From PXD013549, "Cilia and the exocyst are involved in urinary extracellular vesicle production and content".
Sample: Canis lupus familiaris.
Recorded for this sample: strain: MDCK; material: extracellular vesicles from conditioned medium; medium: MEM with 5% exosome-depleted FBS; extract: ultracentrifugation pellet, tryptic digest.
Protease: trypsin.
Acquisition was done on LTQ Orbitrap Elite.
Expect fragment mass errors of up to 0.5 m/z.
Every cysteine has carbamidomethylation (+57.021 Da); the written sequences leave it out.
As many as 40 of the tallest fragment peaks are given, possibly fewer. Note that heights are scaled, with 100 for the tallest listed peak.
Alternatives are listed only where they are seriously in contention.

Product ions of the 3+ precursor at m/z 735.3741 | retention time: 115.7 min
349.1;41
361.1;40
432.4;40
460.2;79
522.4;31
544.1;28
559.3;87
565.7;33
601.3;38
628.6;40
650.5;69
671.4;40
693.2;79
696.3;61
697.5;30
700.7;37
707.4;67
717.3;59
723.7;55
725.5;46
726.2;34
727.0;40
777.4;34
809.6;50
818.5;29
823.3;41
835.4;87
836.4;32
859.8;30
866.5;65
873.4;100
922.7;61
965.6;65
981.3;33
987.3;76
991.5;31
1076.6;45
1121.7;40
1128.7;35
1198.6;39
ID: RTDEVYALGAFDGLHVVEGR, 99%
Modifications: none
Molecular formula: C97H150N28O31
Residues the ladder does not order: R1-V5, Y6-A7, L8-A10, F11-D12, E18-R20
Ions assigned: [(361.1, "y3"), (460.2, "y4"), (559.3, "y5"), (696.3, "y6"), (809.6, "y7"), (866.5, "y8"), (1128.7, "y10"), (601.3, "b5"), (835.4, "b7"), (1076.6, "b10"), (823.3, "b15 2+"), (922.7, "b17 2+"), (818.5, "b7-NH3"), (697.5, "y6 M+1"), (836.4, "b7 M+1")]